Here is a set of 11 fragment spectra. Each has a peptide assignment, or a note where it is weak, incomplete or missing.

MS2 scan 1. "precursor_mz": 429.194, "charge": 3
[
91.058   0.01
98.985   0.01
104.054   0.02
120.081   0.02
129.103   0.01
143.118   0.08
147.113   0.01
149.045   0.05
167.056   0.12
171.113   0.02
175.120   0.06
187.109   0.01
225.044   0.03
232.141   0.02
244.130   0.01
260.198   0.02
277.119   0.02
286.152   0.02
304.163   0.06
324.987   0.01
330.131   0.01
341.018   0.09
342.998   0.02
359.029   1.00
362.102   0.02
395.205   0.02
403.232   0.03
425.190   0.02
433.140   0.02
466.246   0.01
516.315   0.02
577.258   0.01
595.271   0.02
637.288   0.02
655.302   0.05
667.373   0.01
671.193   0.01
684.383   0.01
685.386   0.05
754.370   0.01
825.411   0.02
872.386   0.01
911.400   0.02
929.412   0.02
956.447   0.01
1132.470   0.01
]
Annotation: 175.120 -> y1 +R | 304.163 -> y2 +E | 403.232 -> y3 +V | 516.315 -> y4 +L | 655.302 -> y5 +D(+23.96) | 754.370 -> y6 +V | 825.411 -> y7 +A | 956.447 -> y8 +M | 330.131 -> b3 +VDD | 286.152 -> y2-H2O | 637.288 -> y5-H2O | 187.109 -> a2 | 104.054 -> imm. M
Candidates:
- VDDMAVDLVER, carrying an aluminium ion in place of three protons (+23.958 Da) at an undetermined site, 90%

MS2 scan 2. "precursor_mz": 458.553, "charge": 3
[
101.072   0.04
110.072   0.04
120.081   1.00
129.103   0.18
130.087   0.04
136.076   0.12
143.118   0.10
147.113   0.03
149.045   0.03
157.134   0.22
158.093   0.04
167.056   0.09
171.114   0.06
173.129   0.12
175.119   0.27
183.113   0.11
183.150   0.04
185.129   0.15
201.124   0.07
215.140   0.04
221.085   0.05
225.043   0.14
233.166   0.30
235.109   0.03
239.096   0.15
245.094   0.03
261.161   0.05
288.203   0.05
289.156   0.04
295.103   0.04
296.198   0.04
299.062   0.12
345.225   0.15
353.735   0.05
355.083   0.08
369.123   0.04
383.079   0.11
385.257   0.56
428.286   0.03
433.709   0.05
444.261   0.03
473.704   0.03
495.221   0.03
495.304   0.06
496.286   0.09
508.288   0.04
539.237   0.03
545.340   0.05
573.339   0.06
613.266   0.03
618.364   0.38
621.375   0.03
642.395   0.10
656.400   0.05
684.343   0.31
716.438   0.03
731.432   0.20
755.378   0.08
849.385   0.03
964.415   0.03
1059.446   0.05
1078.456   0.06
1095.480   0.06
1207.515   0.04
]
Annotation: -
Candidates: no reliable match

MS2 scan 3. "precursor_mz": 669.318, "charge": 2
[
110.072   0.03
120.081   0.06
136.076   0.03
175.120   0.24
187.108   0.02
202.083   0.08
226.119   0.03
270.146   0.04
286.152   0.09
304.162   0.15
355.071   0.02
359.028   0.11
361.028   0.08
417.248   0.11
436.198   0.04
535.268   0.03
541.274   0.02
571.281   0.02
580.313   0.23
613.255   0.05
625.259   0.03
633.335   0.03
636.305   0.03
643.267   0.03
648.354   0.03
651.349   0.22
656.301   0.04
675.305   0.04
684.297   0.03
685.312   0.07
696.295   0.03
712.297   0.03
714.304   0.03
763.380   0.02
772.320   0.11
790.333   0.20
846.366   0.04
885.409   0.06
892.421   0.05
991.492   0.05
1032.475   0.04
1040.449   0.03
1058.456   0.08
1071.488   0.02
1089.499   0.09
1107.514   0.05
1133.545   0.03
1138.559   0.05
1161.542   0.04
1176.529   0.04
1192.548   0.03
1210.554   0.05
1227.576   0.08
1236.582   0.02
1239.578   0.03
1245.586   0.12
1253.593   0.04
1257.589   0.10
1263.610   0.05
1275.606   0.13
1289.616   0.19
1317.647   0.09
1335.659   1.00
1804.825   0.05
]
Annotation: 175.120 -> y1 +R | 304.162 -> y2 +E | 417.248 -> y3 +I | 580.313 -> y4 +Y | 651.349 -> y5 +A | 790.333 -> y6 +D(+23.96) | 187.108 -> b2 +VS | 286.152 -> y2-H2O | 633.335 -> y5-H2O | 772.320 -> y6-H2O | 885.409 -> y7-H2O | 1032.475 -> y8-H2O | 270.146 -> b3-H2O | 120.081 -> imm. F | 136.076 -> imm. Y
Candidates:
- VSTFLDAYIER with an aluminium ion in place of three protons (+23.958 Da) (unlocalised), 90%

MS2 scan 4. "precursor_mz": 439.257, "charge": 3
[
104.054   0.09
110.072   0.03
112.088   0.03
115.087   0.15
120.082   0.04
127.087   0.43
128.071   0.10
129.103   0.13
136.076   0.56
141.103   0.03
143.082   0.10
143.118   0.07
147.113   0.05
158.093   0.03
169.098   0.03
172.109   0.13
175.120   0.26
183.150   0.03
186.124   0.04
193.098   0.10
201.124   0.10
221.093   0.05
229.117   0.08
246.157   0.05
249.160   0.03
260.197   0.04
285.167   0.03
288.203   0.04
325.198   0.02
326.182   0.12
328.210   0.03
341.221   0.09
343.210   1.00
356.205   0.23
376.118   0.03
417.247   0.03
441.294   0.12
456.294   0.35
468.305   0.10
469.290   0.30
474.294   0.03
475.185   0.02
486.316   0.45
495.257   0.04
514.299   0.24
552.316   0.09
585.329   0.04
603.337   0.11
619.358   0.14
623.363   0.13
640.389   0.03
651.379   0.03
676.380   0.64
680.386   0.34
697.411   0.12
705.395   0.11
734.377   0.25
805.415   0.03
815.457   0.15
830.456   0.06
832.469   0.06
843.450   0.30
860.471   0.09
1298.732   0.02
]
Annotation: 175.120 -> y1 +R | 246.157 -> y2 +A | 343.210 -> y3 +P | 172.109 -> y3++ | 456.294 -> y4 +L | 619.358 -> y5 +Y | 676.380 -> y6 +G | 285.167 -> b2 +RQ | 356.205 -> b3 +A | 469.290 -> b4 +L | 640.389 -> b5 +K(+43.01) | 697.411 -> b6 +G | 860.471 -> b7 +Y | 158.093 -> y1-NH3 | 325.198 -> y3-H2O | 326.182 -> y3-NH3 | 830.456 -> y7-NH3 | 623.363 -> b5-NH3 | 680.386 -> b6-NH3 | 843.450 -> b7-NH3 | 328.210 -> a3 | 441.294 -> a4 | 141.103 -> internal-PA-CO | 169.098 -> internal-PA | 193.098 -> internal-GY-CO | 221.093 -> internal-GY | 112.088 -> imm. R-NH3 | 136.076 -> imm. Y
Candidates:
- RQALK(+43.01)GYLPAR, 90%

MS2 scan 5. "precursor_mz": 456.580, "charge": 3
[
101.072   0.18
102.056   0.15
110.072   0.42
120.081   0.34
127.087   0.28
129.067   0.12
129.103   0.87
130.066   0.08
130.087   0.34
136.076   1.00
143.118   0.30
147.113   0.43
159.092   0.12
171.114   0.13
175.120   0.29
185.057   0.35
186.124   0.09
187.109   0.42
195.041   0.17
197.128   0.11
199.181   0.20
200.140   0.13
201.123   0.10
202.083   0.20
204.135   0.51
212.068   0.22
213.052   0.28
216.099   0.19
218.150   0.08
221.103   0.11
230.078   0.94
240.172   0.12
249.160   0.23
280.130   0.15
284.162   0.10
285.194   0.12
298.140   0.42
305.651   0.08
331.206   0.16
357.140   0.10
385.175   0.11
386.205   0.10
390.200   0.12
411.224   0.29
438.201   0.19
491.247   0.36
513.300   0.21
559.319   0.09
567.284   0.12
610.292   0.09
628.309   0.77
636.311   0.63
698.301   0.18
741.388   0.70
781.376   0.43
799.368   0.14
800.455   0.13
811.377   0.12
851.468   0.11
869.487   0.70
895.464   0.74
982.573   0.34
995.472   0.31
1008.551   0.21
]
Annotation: -
Candidates: unknown

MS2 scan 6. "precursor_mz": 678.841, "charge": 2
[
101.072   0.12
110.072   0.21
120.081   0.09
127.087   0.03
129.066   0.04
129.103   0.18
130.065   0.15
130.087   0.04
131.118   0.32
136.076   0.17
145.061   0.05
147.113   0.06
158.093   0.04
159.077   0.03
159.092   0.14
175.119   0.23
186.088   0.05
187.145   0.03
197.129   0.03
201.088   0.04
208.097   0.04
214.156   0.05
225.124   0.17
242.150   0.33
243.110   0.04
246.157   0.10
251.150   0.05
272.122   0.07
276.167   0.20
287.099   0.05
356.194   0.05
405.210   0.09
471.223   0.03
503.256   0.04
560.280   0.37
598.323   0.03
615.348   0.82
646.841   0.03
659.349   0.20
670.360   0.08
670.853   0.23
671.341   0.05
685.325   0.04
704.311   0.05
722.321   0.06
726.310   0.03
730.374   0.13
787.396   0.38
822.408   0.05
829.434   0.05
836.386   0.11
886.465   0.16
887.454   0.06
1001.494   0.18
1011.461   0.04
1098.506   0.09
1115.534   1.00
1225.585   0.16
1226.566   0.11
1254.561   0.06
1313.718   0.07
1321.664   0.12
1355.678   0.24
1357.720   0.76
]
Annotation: 175.119 -> y1 +R | 276.167 -> y2 +T | 405.210 -> y3 +E | 615.348 -> y5 +PI | 787.396 -> y6 +D(+57.02) | 886.465 -> y7 +V | 1001.494 -> y8 +D | 1115.534 -> y9 +N | 242.150 -> b2 +LQ | 356.194 -> b3 +N | 471.223 -> b4 +D | 158.093 -> y1-NH3 | 598.323 -> y5-NH3 | 1098.506 -> y9-NH3 | 1225.585 -> y10-H2O | 1226.566 -> y10-NH3 | 225.124 -> b2-NH3 | 214.156 -> a2 | 243.110 -> internal-QN | 101.072 -> imm. Q
Candidates:
- LQNDVD(+57.02)PIETR, 75%

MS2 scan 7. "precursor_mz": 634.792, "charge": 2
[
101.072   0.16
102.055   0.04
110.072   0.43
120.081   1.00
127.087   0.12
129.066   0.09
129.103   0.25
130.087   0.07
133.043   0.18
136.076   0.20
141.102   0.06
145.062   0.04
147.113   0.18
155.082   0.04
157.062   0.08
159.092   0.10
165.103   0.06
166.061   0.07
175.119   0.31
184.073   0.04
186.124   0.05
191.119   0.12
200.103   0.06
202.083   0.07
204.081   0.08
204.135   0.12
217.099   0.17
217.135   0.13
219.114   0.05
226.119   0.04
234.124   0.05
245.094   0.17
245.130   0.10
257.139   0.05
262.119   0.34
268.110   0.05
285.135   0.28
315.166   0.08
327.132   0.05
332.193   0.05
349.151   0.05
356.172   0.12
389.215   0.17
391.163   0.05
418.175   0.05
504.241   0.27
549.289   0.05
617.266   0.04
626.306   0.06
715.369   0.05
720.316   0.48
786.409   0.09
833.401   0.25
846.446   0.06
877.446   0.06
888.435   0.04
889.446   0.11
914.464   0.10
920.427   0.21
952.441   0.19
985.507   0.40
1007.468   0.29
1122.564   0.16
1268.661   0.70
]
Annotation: 147.113 -> y1 +K | 332.193 -> y3 +GQ | 504.241 -> y4 +D(+57.02) | 720.316 -> y6 +SE | 833.401 -> y7 +L | 920.427 -> y8 +S | 1007.468 -> y9 +S | 262.119 -> b2 +FN | 349.151 -> b3 +S | 129.103 -> y1-H2O | 130.087 -> y1-NH3 | 315.166 -> y3-NH3 | 245.094 -> b2-NH3 | 418.175 -> b4-H2O | 234.124 -> a2 | 101.072 -> imm. Q | 102.055 -> imm. E | 120.081 -> imm. F
Candidates:
- FNSSLSED(+57.02)GQK, 30%
- FNSSLSEDGQK(+57.02), 5%

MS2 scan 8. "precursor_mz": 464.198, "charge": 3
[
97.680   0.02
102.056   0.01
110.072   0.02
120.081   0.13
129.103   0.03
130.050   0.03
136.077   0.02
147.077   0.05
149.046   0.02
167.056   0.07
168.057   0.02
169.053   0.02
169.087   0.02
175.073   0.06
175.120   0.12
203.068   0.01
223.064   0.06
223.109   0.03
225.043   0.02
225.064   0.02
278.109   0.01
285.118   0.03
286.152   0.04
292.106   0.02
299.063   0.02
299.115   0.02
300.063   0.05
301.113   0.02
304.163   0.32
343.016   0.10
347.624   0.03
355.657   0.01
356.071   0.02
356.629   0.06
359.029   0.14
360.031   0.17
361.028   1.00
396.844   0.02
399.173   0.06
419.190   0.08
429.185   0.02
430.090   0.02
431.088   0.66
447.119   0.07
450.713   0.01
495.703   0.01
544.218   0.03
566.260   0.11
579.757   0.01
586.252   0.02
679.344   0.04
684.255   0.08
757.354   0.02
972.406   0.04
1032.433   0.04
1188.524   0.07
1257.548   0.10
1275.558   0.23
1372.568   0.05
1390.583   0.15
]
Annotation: 175.120 -> y1 +R | 304.163 -> y2 +E | 419.190 -> y3 +D | 566.260 -> y4 +F | 679.344 -> y5 +L | 1032.433 -> y8 +VSE(+37.95) | 1188.524 -> y10 +GV | 396.844 -> y10+++ | 1275.558 -> y11 +S | 203.068 -> b2 +DS | 972.406 -> b9 | 286.152 -> y2-H2O | 586.252 -> y10-NH3++ | 1257.548 -> y11-H2O | 175.073 -> a2 | 1390.583 -> precursor | 102.056 -> imm. E | 120.081 -> imm. F
Candidates:
- DSGVVSELFDER with a calcium ion in place of two protons (+37.947 Da); the site is not settled, 90%

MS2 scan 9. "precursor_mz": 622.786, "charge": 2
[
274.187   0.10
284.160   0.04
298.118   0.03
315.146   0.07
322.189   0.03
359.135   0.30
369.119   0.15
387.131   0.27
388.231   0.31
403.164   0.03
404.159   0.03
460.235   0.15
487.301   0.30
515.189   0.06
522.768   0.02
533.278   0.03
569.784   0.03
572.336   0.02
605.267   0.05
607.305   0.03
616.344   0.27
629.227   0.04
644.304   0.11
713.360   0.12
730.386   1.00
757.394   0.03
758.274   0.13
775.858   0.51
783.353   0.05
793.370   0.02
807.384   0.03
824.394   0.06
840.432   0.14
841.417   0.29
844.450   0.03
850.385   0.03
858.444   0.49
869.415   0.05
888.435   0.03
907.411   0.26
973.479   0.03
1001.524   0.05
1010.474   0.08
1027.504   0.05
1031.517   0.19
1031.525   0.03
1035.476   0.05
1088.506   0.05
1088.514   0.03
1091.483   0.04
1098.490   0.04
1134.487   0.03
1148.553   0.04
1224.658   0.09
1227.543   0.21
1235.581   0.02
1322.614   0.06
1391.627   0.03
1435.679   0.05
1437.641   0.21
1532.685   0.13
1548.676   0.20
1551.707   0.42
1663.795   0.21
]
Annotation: 274.187 -> y2 +VR | 388.231 -> y3 +N | 487.301 -> y4 +V | 616.344 -> y5 +E | 730.386 -> y6 +N | 858.444 -> y7 +Q | 522.768 -> y8++ +W | 387.131 -> b3 +(+27.99)-GDW | 515.189 -> b4 +Q | 629.227 -> b5 +N | 758.274 -> b6 +E | 713.360 -> y6-NH3 | 840.432 -> y7-H2O | 841.417 -> y7-NH3 | 1027.504 -> y8-NH3 | 369.119 -> b3-H2O | 359.135 -> a3 | 315.146 -> internal-WQ
Candidates:
- (+27.99)-GDWQNEVNVR, 85%

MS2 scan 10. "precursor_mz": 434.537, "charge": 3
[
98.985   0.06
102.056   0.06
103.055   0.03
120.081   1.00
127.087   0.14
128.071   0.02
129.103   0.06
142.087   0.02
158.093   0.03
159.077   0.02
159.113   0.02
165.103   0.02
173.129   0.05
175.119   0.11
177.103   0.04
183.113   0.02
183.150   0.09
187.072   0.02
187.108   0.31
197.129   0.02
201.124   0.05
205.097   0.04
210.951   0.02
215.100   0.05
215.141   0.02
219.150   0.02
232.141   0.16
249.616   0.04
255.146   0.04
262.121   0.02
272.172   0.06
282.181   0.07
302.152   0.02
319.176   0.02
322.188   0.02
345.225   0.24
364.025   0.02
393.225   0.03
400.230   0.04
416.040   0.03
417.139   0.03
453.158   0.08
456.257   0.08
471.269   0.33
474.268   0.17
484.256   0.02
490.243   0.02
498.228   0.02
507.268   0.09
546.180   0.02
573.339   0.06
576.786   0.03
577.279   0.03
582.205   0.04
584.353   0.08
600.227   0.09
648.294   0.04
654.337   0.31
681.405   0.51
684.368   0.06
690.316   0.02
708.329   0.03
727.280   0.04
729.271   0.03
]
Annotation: 175.119 -> y1 +R | 232.141 -> y2 +G | 345.225 -> y3 +L | 474.268 -> y4 +E | 573.339 -> y5 +V | 205.097 -> b2 +FG | 729.271 -> b6 | 158.093 -> y1-NH3 | 456.257 -> y4-H2O | 708.329 -> y6-H2O | 177.103 -> a2 | 102.056 -> imm. E | 120.081 -> imm. F
Candidates:
- FGEIEEVELGR and an aluminium ion in place of three protons (+23.958 Da), position not fixed by the fragments, 90%

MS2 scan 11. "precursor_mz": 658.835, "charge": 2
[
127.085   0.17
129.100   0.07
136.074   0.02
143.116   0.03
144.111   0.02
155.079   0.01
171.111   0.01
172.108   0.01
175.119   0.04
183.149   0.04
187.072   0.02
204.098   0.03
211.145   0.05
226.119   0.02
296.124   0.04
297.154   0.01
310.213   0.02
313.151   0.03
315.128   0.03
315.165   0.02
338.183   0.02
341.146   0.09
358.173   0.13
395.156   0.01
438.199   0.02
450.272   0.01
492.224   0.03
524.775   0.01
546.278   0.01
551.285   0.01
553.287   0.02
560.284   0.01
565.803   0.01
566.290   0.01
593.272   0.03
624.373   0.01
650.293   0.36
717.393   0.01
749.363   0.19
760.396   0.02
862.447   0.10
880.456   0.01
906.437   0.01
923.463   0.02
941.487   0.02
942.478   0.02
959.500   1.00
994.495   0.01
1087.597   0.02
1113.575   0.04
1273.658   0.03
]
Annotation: 175.119 -> y1 +R | 492.224 -> y4 +GME | 593.272 -> y5 +T | 650.293 -> y6 +G | 749.363 -> y7 +V | 862.447 -> y8 +L | 959.500 -> y9 +P | 565.803 -> y10++ +K(+43.01) | 187.072 -> b2 +AD | 358.173 -> b3 +K(+43.01) | 941.487 -> y9-H2O | 942.478 -> y9-NH3 | 1113.575 -> y10-NH3 | 341.146 -> b3-NH3 | 438.199 -> b4-NH3 | 551.285 -> b5-NH3 | 183.149 -> internal-PL-CO | 211.145 -> internal-PL | 310.213 -> internal-PLV | 315.165 -> internal-VGTG
Candidates:
- ADK(+43.01)PLVGTGMER, 90%

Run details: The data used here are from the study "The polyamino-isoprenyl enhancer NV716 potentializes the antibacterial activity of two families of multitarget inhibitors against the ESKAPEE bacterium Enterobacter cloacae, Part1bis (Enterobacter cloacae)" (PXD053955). The sample material stems from Enterobacter cloacae. Peptides were produced with trypsin as the protease. Instrument of acquisition: Q Exactive Plus. Fragment m/z values are singly charged equivalents where a charge could be assigned, and as recorded otherwise.